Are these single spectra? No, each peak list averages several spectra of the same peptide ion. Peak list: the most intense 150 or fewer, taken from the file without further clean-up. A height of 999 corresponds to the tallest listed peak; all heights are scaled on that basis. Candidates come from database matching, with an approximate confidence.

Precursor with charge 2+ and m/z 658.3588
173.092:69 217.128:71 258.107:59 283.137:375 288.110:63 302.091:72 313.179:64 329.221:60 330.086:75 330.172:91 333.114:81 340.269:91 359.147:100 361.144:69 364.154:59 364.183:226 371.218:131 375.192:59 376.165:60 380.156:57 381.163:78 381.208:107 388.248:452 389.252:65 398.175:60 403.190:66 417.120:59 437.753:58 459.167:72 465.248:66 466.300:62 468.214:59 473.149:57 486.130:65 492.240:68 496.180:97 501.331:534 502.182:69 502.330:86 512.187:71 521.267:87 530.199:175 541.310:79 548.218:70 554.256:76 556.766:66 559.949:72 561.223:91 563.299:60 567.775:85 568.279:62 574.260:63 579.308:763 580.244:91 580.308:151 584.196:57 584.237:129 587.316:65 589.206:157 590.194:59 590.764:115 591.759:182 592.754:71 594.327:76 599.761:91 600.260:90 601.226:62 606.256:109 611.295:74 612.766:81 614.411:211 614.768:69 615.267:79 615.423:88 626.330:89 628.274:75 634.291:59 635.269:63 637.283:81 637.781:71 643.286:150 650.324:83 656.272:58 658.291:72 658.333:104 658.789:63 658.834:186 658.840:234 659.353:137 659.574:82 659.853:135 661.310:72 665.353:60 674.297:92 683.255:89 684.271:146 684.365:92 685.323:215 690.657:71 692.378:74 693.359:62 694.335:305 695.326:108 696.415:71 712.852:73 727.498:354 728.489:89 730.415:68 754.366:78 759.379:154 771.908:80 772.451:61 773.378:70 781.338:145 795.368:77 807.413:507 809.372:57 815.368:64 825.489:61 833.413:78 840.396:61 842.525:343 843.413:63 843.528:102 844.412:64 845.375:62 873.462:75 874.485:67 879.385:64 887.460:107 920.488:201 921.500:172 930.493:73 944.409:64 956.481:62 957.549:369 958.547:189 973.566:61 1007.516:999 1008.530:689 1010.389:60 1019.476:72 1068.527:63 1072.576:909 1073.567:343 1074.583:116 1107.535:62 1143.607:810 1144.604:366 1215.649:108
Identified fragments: 388.248 (y3 +QLK), 501.331 (y4 +L), 614.411 (y5 +L), 727.498 (y6 +L), 842.525 (y7 +D), 957.549 (y8 +D), 1072.576 (y9 +D), 1143.607 (y10 +A), 173.092 (b2 +TA), 359.147 (b4 +AD), 589.206 (b6 +DD), 815.368 (b8 +LL), 371.218 (y3-NH3), 825.489 (y7-NH3), 563.299 (y10-H2O 2+), 684.271 (b7-H2O), 258.107 (AAD internal), 302.091 (ADD internal), 417.120 (ADDD internal), 459.167 (DDDL internal), 389.252 (y3 M+1), 502.330 (y4 M+1), 615.423 (y5 M+1), 843.528 (y7 M+1), 958.547 (y8 M+1), 1073.567 (y9 M+1), 1074.583 (y9 M+2), 1144.604 (y10 M+1)
Proposed peptides:
#1 TAADDDLLLQLK - confident, 99%
Modifications: none; Monoisotopic mass: 1314.7031 Da; Protein: Leucoanthocyanidin dioxygenase (A2, P41213); Protein positions: 224-235; Protein's organism: Zea mays

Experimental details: Biological source: Zea mays. Note that fragmentation was by CID.